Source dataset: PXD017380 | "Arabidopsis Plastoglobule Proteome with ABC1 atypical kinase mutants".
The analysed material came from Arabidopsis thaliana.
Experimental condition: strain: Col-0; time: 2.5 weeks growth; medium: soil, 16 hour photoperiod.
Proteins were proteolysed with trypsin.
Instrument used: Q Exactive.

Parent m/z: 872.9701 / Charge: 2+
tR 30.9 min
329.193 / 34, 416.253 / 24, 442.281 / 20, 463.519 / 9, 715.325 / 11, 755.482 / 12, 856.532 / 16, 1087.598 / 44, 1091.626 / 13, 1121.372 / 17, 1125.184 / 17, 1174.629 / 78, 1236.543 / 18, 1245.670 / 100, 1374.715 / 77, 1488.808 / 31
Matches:
- EKLEASGC(+71.04)TLTVLPGR (moderate, 75%)
Neutral mass: 1743.926 Da
Fragment matches:
y3: 329.193
y4: 442.281
y7: 755.482
y8: 856.532
y10: 1087.598
y11: 1174.629
y12: 1245.670
y13: 1374.715